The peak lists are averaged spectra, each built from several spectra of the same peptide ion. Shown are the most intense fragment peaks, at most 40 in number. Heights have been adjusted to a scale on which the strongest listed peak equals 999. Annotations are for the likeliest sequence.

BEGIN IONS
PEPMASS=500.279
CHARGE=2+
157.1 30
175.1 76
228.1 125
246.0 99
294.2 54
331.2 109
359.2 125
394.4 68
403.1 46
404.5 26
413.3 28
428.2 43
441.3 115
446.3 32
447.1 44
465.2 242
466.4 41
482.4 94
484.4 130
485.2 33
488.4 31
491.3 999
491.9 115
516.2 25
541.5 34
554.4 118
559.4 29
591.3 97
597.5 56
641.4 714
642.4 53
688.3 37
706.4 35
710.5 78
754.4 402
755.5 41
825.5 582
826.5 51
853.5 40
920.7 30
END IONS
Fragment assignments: 294.2 -> y2 +FK, 441.3 -> y3 +F, 554.4 -> y4 +L, 641.4 -> y5 +S, 754.4 -> y6 +I, 825.5 -> y7 +A, 413.3 -> y7^2+, 175.1 -> b2 +SS, 246.0 -> b3 +A, 359.2 -> b4 +I, 446.3 -> b5 +S, 559.4 -> b6 +L, 706.4 -> b7 +F, 853.5 -> b8 +F, 157.1 -> b2-H2O, 228.1 -> b3-H2O, 428.2 -> b5-H2O, 688.3 -> b7-H2O, 331.2 -> a4, 491.3 -> prec-H2O^2+, 642.4 -> y5 M+1, 755.5 -> y6 M+1, 826.5 -> y7 M+1
Proposed peptides:
  SSAISLFFK - 99%
Bond coverage: 7 of 8
Order not fixed by the main ion series: none

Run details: Sample: Schizosaccharomyces pombe. MS/MS fragmentation: CID. Expect fragment mass errors of up to 0.5 m/z.